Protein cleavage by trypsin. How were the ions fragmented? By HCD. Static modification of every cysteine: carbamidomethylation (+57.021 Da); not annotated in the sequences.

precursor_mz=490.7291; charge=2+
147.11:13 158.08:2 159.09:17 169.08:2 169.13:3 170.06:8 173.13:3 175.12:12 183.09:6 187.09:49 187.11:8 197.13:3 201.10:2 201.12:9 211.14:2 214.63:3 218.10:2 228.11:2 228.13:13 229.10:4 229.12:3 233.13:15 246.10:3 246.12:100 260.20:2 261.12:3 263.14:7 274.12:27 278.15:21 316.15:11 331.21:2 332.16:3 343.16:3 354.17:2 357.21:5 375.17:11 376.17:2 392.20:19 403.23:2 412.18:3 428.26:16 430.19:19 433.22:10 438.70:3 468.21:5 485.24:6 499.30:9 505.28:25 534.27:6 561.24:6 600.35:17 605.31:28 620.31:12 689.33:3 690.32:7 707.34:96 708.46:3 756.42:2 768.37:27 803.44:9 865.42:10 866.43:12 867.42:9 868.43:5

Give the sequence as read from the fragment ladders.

The 2+ precursor ion, m/z 490.7291, has neutral mass 979.444 Da.

y series from the C-terminal end, starting value H2O + H+ (19.018):
y1 147.11: +128.09 = K
y2 278.15: +131.04 = M
y3 392.20: +114.05 = N
y4 505.28: +113.08 = L/I
y5 620.31: +115.03 = D
y6 707.34: +87.03 = S
Intact peptide (MH+) less the final y ion: 273.11 = a gap that may be C(+57.02) + L/I, or S + W (this step gives no order)

These singly charged ions give only part of the sequence: [gap 273.11]SDLNMK. Any L could be I.

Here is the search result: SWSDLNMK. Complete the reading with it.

- SW: calculated 273.111, observed 273.11
Calculated mass 979.443 Da; observed 979.444 Da.

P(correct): 99%
Interpreted peaks: 147.11 = y1+ | 159.09 = imm W | 201.12 = DL-CO internal | 228.13 = LN internal | 229.12 = DL internal | 246.12 = a2+ | 261.12 = y2-NH3+ | 274.12 = b2+ | 278.15 = y2+ | 316.15 = SDL internal | 343.16 = DLN internal | 375.17 = y3-NH3+ | 392.20 = y3+ | 430.19 = SDLN internal | 438.70 = y7-NH3++ | 505.28 = y4+ | 620.31 = y5+ | 689.33 = y6-H2O+ | 707.34 = y6+